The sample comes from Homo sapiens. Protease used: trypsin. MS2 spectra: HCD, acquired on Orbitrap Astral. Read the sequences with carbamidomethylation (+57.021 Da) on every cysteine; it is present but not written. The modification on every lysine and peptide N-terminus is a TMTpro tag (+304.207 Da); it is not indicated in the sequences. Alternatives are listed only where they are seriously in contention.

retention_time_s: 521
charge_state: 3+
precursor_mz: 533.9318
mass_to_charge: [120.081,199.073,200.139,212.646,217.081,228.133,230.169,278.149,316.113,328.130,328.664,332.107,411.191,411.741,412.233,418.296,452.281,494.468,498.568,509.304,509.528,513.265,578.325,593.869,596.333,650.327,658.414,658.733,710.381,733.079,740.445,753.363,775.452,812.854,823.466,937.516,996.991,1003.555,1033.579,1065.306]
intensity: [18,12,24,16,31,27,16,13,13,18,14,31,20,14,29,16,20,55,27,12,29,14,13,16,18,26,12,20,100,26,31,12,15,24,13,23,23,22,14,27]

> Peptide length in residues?
The peptide has 12 residues.

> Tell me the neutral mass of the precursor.
1598.774 Da, calculated as (m/z − 1.00728) × 3.

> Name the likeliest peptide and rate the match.
FGSNINLEADES
Certainty: confident, 99%

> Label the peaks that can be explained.
ion	m/z
immonium F	120.081
y2-18	217.081
EAD internal	316.113
y3-18	332.107
b1	452.281
b2	509.304
b3-18	578.325
b3	596.333
b4	710.381
b5	823.466
b6	937.516
b7-17	1033.579

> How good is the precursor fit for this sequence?
Calculated m/z 533.9322 implies an error of -0.8 ppm.